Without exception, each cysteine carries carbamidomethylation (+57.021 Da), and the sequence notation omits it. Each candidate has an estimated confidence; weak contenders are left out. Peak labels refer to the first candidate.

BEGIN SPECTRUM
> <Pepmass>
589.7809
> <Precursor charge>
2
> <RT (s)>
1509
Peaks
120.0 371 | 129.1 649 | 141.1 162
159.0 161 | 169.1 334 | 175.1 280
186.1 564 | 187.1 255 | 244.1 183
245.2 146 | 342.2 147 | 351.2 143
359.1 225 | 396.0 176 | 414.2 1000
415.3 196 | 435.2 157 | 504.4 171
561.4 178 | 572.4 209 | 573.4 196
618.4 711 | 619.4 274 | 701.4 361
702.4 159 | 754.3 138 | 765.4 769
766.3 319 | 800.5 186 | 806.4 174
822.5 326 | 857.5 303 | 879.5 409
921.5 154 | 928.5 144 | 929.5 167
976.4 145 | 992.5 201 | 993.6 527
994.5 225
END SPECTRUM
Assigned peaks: b5+ 414.2; y6+ 765.4; y5+ 618.4; b2+ 186.1; y9+ 993.6; y8+ 879.5; imm(F) 120.0; b2-NH3+ 169.1; y7+ 822.5; y6+ isotope 766.3; b9-H2O+ 857.5; y1+ 175.1; y5+ isotope 619.4; y9+ isotope 994.5; b5+ isotope 415.3; b6+ 561.4; y4+ 504.4; y9-NH3+ or a10+ 976.4
Match: ANNGGFNSLER (prob. 0.99)
Elemental formula: C48H75N17O18
Theoretical neutral mass: 1177.5476 Da
Matched intensity: 61%
Backbone bonds with an ion: 7 of 10
Observed mass: 1177.547 Da

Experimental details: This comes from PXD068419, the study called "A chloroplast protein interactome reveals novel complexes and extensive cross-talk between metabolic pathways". Derived from Chlamydomonas reinhardtii. Recorded for this sample: material: cells; genotype: expressing Venus-3xFLAG-tagged chloroplast protein; treatment: anti-FLAG affinity purification; medium: TP medium, air bubbling, 150 umol photons m-2 s-1 light; extract: FLAG pull-down eluate, in-gel tryptic digest. Digestion of the proteins employed trypsin. The peptides were measured on Orbitrap Fusion Lumos. Fragments were measured at unit resolution, so match them within 0.5 m/z.